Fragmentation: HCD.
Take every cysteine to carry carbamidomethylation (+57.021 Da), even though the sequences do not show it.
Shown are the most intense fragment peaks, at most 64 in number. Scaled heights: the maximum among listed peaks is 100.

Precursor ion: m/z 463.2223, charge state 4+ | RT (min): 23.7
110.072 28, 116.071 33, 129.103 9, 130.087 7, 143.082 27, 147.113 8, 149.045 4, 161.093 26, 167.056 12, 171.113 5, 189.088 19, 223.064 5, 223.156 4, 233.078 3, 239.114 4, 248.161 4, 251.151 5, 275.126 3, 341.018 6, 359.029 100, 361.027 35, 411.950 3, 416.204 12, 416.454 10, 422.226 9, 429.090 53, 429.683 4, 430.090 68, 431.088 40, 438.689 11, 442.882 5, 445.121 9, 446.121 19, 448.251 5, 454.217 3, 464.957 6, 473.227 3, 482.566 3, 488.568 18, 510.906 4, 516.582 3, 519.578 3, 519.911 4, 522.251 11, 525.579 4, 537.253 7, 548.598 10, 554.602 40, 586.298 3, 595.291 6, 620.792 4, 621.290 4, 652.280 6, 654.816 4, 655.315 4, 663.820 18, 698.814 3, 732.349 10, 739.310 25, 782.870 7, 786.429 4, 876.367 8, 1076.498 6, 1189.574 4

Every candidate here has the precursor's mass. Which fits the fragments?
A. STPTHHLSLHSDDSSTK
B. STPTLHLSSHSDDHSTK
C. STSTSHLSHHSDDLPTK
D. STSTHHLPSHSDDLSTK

Best fit: A

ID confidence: 99%
Interpreted peaks:
y15³⁺: 554.602
y2-NH3²⁺: 116.071
H immonium: 110.072
a2: 161.093
y7: 739.310
b2: 189.088
y13³⁺: 488.568
y12²⁺: 663.820
y15⁴⁺: 416.204
y14³⁺: 522.251
y8²⁺: 438.689
y15⁴⁺ isotope: 416.454
y13²⁺: 732.349
y1-H2O: 129.103
y4: 422.226
y8: 876.367
y1: 147.113
y1-NH3: 130.087
y5: 537.253
y14²⁺: 782.870
y11²⁺: 595.291
y6: 652.280
y12³⁺: 442.882
y12-H2O²⁺ isotope: 655.315
y11: 1189.574
y12-H2O²⁺: 654.816
y2: 248.161
y8-H2O²⁺: 429.683
internal PTHH: 473.227